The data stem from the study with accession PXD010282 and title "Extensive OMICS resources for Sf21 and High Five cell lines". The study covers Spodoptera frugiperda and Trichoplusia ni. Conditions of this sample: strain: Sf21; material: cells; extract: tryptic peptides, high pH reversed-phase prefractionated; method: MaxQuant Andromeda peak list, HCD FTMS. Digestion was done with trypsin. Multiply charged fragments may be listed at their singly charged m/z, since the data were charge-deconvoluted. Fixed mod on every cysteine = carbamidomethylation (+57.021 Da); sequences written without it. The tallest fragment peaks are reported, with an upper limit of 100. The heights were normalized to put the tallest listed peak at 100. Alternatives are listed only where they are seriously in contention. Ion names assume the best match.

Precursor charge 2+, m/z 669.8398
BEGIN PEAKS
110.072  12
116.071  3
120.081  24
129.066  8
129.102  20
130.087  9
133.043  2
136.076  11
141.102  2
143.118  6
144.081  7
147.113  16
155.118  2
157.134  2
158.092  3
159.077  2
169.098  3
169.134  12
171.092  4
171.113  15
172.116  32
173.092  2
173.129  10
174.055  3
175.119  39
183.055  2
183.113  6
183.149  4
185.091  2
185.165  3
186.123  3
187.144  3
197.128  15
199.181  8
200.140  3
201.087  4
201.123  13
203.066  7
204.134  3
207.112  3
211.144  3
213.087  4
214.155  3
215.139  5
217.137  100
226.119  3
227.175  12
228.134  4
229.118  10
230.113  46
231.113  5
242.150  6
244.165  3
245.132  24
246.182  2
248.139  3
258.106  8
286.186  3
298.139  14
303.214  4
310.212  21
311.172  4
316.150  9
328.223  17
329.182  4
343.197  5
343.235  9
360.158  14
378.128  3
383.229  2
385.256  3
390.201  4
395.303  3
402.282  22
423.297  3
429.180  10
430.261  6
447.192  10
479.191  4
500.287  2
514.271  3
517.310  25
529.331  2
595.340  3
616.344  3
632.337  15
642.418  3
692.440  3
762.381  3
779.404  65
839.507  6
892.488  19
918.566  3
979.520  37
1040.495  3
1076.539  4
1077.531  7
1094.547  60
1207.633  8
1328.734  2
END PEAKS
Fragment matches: 120.081 [immonium F]; 158.092 [y1-NH3]; 173.129 [int. SI-CO]; 175.119 [y1]; 183.113 [int. SI-H2O]; 201.123 [int. SI]; 203.066 [int. DS]; 217.137 [a2]; 229.118 [int. LD]; 245.132 [b2]; 286.186 [y2-NH3]; 298.139 [int. LDS-H2O]; 303.214 [y2]; 316.150 [int. LDS]; 343.197 [int. DVK]; 360.158 [b3]; 378.128 [int. FDD]; 385.256 [y3-NH3]; 402.282 [y3]; 429.180 [b4-H2O]; 447.192 [b4]; 500.287 [y4-NH3]; 517.310 [y4]; 632.337 [y5]; 762.381 [y6-NH3]; 779.404 [y6]; 892.488 [y7]; 979.520 [y8]; 1076.539 [y9-H2O]; 1077.531 [y9-NH3]; 1094.547 [y9]; 1207.633 [y10]
Call: MLDSIFDDVKR
Conf.: confident
Alternative assignments: nothing close
Elemental formula: C58H95N15O19S | Theoretical neutral mass: 1337.6649 Da | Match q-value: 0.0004 | Measured neutral mass: 1337.665 Da